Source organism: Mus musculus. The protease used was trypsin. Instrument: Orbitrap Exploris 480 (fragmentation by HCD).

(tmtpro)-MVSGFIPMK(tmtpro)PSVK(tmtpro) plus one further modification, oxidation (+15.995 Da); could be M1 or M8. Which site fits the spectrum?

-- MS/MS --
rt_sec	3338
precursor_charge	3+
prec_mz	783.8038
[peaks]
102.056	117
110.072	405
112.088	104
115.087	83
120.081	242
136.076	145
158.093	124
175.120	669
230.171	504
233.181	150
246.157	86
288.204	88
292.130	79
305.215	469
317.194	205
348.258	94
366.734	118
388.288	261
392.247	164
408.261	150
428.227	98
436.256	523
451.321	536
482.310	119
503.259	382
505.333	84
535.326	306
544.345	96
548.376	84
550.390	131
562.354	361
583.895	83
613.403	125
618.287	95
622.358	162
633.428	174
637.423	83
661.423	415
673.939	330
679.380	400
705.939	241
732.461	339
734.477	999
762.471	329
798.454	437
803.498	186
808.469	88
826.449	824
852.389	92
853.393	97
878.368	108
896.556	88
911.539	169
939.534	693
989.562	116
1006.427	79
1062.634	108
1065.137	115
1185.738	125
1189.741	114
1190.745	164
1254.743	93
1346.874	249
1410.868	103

Modified at M8: (tmtpro)-MVSGFIPM(ox)K(tmtpro)PSVK(tmtpro). M8 accounts for b1 at 436.256, b5 at 826.449 and b6 at 939.534, which M1 cannot do.

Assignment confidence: confident
Assignments: 734.477 [y4] | 826.449 [b5] | 939.534 [b6] | 451.321 [y1] | 436.256 [b1] | 305.215 [cleaved tag] | 798.454 [a5] | 679.380 [b4] | 673.939 [y7-64(2+)] | 762.471 [prec-64(3+)] | 535.326 [b2] | 1346.874 [y7-64] | 120.081 [imm F] | 705.939 [y7(2+)] | 911.539 [a6] | 622.358 [b3] | 408.261 [a1] | 550.390 [y2] | 1410.868 [y7] | 808.469 [b9(2+)] | 637.423 [y3] | 583.895 [y5(2+)] | 292.130 [internal-SGF]